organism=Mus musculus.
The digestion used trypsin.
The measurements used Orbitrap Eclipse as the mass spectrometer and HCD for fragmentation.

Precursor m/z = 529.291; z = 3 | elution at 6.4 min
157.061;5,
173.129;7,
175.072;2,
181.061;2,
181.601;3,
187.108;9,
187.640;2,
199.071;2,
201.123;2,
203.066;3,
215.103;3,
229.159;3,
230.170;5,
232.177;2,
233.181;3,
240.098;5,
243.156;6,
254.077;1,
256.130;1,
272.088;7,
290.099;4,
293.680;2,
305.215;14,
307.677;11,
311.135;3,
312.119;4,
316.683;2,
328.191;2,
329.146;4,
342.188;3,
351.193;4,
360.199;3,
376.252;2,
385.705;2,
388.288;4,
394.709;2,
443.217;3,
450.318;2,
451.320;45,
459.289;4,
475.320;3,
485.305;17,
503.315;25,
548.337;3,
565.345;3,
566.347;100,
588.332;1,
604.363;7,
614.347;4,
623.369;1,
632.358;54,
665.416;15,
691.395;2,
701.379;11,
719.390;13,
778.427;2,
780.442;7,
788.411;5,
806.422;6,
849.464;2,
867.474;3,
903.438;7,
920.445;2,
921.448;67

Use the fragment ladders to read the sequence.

The precursor ion at m/z 529.291 carries charge 3+, so its neutral mass is 1584.851 Da.

Take water plus a proton (19.018) as the start and read the y series from the C-terminus:
y1 451.320: +432.302 = K(+304.21)
y2 566.347: +115.027 = D
y3 665.416: +99.069 = V
y4 780.442: +115.026 = D
y5 867.474: +87.032 = S
MH+ minus the last y ion: 718.38 = a stretch that the mass alone does not identify

With a proton (1.007) as the starting point, the b ladder from the N-terminus reads:
b2 503.315: +502.308 = maybe P + T, after taking off the terminal +304.21; order not shown
b3 632.358: +129.043 = E
b4 719.390: +87.032 = S
b5 806.422: +87.032 = S
b6 921.448: +115.026 = D
Subtracting water and the last b ion from MH+: 646.40 = a stretch that the mass alone does not identify

That gives <gap 502.308>ESSDVDK(tmtpro); these steps do not settle the rest.

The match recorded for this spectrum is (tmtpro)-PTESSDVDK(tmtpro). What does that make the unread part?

- (tmtpro)-PT: calculated 502.308, observed 502.308
The whole peptide comes to 1584.849 Da, against 1584.851 measured.

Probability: 0.99
Annotation: 157.06 internal SS-H2O, 175.07 internal SS, 187.11 internal DV-CO, 203.07 internal SD, 215.10 internal DV, 272.09 internal SSD-H2O, 290.10 internal SSD, 305.22 whole tag, 451.32 y1, 475.32 a2, 485.31 b2-H2O, 503.32 b2, 548.34 y2-H2O, 566.35 y2, 604.36 a3, 614.35 b3-H2O, 632.36 b3, 665.42 y3, 691.40 a4, 701.38 b4-H2O, 719.39 b4, 778.43 a5, 780.44 y4, 788.41 b5-H2O, 806.42 b5, 849.46 y5-H2O, 867.47 y5, 903.44 b6-H2O, 921.45 b6